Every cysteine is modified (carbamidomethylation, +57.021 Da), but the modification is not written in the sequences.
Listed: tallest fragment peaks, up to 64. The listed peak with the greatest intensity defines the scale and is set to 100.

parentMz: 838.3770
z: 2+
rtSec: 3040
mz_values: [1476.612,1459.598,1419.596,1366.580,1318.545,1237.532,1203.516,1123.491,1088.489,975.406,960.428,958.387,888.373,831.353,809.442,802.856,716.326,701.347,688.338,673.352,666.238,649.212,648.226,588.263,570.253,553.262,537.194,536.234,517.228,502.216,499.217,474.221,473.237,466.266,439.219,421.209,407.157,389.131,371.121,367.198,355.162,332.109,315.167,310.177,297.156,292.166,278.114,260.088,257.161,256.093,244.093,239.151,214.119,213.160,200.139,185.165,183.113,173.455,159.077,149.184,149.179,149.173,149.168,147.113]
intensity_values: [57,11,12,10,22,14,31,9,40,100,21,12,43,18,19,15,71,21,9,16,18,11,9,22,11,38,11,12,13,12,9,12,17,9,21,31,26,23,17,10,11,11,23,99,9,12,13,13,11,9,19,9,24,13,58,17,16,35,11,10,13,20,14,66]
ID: AKGTDDISGDYNEYK [confident, 99%]
Modifications: none; Calculated mass: 1674.7373 Da; Bonds covered: 14 of 14; From protein: DUF4367 domain-containing protein (HMPREF0397_0255, D5RAM0); Residues: 103-117; Species: Fusobacterium nucleatum; Neutral mass: 1674.739 Da; Order not shown by the fragments: none
Peaks accounted for:
147.113: y1
159.077: int GT
183.113: b2-NH3
200.139: b2
239.151: b3-H2O
244.093: int NE
257.161: b3
260.088: int SGD
278.114: int YN
292.166: y2-H2O
310.177: y2
332.109: int TDD
389.131: int GTDD
407.157: int YNE
421.209: y3-H2O
439.219: y3
473.237: b5
536.234: y4-NH3
553.262: y4
570.253: b6-H2O
588.263: b6
673.352: a7
701.347: b7
716.326: y5
802.856: y14++
831.353: y6
888.373: y7
958.387: y8-NH3
960.428: b10
975.406: y8
1088.489: y9
1123.491: b11
1203.516: y10
1237.532: b12
1318.545: y11
1366.580: b13
1419.596: y12
1459.598: y13-NH3
1476.612: y13

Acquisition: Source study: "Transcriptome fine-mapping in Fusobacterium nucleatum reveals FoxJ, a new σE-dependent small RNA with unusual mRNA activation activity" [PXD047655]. The sample was sourced from Fusobacterium nucleatum subsp. nucleatum ATCC 23726. Sample conditions: strain: ATCC 23726; material: cells; genome: NZ_CP028109.1. The peptides come from proteins digested with trypsin. Fragment spectra were generated by HCD and measured on Orbitrap Fusion.